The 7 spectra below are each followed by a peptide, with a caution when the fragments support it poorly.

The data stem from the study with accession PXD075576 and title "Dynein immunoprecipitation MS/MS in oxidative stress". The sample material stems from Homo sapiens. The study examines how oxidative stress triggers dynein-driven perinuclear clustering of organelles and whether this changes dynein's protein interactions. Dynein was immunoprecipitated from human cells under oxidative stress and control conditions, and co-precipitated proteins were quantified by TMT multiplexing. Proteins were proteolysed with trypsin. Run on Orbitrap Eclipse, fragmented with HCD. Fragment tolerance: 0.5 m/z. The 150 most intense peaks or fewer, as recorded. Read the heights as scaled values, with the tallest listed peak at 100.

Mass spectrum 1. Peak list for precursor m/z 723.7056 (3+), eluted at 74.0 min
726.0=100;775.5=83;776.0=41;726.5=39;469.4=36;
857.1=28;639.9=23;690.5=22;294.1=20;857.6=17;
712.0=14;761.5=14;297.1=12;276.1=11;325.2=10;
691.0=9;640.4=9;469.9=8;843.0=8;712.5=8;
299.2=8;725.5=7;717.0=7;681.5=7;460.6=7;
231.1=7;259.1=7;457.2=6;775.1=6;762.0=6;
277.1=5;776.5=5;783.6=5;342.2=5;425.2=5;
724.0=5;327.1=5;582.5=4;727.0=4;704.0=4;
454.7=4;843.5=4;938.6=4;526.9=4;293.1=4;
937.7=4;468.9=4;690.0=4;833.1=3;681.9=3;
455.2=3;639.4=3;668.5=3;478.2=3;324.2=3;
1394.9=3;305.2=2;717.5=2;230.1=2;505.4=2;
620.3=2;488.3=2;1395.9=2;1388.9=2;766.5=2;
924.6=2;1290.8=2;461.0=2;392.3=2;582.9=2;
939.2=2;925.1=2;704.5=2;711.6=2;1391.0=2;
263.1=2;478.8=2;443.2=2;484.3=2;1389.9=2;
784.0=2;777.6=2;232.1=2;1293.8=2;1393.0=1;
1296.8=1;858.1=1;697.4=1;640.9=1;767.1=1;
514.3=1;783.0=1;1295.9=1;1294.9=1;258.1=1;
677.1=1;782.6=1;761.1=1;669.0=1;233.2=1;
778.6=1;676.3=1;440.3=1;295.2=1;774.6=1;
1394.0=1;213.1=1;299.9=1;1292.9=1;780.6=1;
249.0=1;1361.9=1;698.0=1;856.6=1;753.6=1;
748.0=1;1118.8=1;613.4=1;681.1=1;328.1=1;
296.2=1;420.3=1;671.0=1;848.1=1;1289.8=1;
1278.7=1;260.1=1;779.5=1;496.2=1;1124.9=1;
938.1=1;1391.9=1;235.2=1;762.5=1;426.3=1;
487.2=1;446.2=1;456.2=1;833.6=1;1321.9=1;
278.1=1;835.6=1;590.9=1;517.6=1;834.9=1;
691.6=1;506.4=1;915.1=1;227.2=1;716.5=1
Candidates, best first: not identified

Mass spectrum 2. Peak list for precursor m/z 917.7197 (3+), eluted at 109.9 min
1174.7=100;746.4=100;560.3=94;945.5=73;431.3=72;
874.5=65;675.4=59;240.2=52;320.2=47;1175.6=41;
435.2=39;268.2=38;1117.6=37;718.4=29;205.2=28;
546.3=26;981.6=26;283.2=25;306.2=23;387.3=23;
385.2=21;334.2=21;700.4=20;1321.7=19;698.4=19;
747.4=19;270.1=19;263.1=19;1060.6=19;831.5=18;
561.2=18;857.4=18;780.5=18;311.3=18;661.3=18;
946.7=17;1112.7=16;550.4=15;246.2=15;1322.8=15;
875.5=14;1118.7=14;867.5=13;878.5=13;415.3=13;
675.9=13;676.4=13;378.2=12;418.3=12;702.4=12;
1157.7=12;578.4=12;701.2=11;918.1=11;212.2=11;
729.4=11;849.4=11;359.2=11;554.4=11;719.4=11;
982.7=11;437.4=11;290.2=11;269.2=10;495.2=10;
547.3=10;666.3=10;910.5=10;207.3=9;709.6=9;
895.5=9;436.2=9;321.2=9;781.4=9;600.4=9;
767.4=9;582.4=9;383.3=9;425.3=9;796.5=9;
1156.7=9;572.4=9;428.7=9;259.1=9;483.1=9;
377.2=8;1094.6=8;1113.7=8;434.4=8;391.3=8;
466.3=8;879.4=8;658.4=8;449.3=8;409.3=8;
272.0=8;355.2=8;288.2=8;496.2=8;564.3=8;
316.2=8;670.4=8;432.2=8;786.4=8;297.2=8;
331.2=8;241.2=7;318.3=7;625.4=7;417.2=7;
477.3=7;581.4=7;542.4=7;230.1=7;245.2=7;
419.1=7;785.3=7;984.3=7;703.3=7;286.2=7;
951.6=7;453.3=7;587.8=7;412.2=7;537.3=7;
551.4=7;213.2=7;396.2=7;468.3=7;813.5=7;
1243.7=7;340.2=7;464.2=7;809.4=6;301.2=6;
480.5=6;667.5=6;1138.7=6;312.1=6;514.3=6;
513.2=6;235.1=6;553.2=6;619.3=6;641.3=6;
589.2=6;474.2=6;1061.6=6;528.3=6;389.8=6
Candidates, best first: {"(+42.01)-SGFDDPGIFYSDSFGGDAQADEGQAR": "almost certain, 99%"}
Modified residues: acetylation on the N-terminus; Elemental formula: C118H163N31O46; Bond coverage: 17 of 25; Taxon: Homo sapiens; Stretches of unproven order: S1-F3, F9-S13, G23-Q24, A25-R26
Identified fragments: 246.2 [y2], 306.2 [a3], 316.2 [b3-H2O], 334.2 [b3], 431.3 [y4], 432.2 [y4 M+1], 449.3 [b4], 542.4 [y5-H2O], 546.3 [b5-H2O], 547.3 [b5-H2O M+1], 560.3 [y5], 561.2 [y5 M+1], 564.3 [b5], 587.8 [y12²⁺], 658.4 [y6-NH3], 661.3 [b6], 675.4 [y6], 700.4 [b7-H2O], 701.2 [b7-H2O M+1], 718.4 [b7], 719.4 [b7 M+1], 729.4 [y7-NH3], 746.4 [y7], 747.4 [y7 M+1], 813.5 [b8-H2O], 831.5 [b8], 857.4 [y8-NH3], 874.5 [y8], 875.5 [y8 M+1], 945.5 [y9], 946.7 [y9 M+1], 1060.6 [y10], 1061.6 [y10 M+1], 1094.6 [y21²⁺], 1117.6 [y11], 1118.7 [y11 M+1], 1174.7 [y12], 1175.6 [y12 M+1], 1321.7 [y13], 1322.8 [y13 M+1]

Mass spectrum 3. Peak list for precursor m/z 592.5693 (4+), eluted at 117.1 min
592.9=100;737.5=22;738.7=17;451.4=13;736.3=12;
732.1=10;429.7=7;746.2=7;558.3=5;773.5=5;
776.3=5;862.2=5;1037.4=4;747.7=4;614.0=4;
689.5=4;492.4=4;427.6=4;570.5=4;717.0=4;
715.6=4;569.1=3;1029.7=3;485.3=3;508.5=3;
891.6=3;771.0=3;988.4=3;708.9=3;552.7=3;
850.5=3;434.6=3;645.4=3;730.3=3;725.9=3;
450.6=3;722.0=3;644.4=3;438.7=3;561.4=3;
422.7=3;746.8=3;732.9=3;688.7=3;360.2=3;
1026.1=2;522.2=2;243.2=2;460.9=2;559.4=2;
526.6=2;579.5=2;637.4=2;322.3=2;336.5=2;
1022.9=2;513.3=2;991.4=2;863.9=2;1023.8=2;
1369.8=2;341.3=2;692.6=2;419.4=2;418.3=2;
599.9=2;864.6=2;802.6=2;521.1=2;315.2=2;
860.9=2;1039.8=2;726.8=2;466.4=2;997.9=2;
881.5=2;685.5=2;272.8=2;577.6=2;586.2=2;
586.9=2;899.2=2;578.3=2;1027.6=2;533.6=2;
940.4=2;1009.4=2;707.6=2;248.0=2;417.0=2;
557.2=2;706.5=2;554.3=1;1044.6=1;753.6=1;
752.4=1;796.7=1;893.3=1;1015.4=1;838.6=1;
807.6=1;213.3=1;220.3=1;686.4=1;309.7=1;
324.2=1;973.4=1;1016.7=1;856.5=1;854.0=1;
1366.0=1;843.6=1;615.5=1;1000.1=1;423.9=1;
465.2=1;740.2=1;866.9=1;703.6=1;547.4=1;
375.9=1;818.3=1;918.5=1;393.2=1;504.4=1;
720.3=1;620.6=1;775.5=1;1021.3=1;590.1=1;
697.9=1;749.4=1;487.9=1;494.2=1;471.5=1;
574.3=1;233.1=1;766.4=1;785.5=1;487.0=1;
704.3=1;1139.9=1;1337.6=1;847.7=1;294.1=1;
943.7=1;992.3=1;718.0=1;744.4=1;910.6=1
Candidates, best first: unidentified

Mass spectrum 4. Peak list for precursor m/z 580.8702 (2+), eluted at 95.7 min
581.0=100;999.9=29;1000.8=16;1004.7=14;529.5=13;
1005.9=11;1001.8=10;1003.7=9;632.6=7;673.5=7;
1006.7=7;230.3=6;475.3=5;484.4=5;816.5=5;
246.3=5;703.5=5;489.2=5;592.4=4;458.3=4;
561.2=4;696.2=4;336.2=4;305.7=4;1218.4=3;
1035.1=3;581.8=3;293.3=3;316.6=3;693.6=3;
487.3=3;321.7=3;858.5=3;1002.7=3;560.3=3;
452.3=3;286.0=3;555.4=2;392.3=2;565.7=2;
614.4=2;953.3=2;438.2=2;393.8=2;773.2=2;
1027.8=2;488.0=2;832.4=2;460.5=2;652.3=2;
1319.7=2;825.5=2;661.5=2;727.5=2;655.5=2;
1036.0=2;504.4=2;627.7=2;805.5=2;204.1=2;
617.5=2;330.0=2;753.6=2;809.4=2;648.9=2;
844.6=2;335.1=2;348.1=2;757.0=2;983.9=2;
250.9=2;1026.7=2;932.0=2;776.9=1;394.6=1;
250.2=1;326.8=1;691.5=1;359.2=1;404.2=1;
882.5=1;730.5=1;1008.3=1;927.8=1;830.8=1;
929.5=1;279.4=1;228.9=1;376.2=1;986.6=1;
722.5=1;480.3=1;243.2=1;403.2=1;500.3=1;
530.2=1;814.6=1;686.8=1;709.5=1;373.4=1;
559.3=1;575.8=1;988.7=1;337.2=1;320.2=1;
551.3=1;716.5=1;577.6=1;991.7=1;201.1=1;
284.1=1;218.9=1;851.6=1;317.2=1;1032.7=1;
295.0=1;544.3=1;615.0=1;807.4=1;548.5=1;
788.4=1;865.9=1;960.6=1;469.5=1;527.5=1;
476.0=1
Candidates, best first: {"(+304.21)-VLDALVAR": "more likely than not, 70%"}
Identified fragments: 246.3 [y2], 404.2 [b1], 458.3 [y4], 529.5 [y5], 614.4 [b3-H2O], 632.6 [b3], 703.5 [b4], 816.5 [b5], 986.6 [b7]

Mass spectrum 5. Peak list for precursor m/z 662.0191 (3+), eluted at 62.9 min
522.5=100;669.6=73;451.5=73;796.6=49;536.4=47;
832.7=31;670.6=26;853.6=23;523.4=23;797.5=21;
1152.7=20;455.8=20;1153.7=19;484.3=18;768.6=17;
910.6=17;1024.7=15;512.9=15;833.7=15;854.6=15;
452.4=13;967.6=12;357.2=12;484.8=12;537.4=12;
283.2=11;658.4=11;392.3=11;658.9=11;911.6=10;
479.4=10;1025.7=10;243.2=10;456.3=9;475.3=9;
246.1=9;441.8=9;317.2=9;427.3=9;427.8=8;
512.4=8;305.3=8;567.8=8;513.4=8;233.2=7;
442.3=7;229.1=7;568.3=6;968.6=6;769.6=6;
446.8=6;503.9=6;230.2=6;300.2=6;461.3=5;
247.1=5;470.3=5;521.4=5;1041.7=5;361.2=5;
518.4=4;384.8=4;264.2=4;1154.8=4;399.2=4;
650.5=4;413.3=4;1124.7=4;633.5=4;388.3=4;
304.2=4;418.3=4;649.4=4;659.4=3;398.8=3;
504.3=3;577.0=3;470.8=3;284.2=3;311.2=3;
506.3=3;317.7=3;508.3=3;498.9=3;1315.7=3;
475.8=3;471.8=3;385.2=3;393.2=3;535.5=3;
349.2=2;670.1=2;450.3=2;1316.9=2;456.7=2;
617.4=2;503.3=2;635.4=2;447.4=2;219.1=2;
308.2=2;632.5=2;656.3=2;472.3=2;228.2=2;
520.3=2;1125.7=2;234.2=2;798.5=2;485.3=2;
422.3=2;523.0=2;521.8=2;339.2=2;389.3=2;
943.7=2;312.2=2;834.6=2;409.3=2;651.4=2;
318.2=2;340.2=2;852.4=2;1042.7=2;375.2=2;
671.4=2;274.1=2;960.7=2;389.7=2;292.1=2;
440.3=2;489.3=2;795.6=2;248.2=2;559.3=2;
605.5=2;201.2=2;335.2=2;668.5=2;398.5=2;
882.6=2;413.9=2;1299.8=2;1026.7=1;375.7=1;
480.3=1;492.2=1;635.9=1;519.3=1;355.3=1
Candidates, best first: none found

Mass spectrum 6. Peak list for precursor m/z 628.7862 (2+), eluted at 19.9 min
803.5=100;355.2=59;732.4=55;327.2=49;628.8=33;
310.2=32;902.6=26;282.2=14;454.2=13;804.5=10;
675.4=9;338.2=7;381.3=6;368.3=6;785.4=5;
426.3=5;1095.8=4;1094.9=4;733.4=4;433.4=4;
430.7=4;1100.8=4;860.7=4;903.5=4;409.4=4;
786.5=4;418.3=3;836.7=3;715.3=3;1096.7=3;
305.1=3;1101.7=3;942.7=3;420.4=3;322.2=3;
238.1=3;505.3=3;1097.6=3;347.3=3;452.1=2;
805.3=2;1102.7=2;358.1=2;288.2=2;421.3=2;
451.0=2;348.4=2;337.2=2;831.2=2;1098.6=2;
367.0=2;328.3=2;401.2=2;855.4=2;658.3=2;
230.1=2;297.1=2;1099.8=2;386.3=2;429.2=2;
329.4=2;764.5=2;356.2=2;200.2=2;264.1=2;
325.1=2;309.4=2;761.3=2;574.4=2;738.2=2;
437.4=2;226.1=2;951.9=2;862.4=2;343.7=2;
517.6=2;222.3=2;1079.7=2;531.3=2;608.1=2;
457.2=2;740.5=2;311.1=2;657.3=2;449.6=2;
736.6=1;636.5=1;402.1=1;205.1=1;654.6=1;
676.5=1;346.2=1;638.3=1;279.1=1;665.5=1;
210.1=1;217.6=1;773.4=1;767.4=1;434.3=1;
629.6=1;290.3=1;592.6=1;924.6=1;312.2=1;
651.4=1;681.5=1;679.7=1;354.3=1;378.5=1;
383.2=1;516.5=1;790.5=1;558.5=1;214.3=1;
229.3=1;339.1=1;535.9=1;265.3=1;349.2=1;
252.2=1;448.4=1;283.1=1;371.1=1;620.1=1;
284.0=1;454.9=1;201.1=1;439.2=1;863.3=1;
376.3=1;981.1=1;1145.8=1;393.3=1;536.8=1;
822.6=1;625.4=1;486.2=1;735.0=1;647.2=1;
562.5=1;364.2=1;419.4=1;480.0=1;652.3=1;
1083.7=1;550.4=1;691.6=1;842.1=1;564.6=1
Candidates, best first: unidentified

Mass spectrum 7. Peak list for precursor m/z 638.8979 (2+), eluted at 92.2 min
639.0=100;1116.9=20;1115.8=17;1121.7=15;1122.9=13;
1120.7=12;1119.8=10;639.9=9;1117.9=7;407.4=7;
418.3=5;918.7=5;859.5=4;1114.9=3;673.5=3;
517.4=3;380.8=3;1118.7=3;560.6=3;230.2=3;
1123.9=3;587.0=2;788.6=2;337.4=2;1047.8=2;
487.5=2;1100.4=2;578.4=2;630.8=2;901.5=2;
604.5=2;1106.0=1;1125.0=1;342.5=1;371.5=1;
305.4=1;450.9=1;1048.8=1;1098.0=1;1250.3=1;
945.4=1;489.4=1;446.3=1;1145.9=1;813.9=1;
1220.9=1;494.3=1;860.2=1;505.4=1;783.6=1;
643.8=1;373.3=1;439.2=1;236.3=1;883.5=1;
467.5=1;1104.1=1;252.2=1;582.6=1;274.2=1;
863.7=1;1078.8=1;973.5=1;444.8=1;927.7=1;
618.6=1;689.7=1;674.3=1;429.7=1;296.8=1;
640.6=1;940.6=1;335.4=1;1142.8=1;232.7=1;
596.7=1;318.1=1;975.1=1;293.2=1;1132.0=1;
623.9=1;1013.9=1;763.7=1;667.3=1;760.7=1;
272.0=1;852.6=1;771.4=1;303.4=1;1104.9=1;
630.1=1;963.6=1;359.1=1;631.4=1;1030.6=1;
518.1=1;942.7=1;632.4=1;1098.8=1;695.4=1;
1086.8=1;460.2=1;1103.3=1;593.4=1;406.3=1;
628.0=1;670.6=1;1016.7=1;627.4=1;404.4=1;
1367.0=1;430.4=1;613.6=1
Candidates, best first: {"(+304.21)-LAALSASLAR": "more likely than not, 80%"}
Identified fragments: 418.3 [b1], 446.3 [y4], 489.4 [b2], 517.4 [y5], 560.6 [b3], 604.5 [y6], 673.5 [b4], 674.3 [b4 M+1], 788.6 [y8], 859.5 [y9], 918.7 [b7]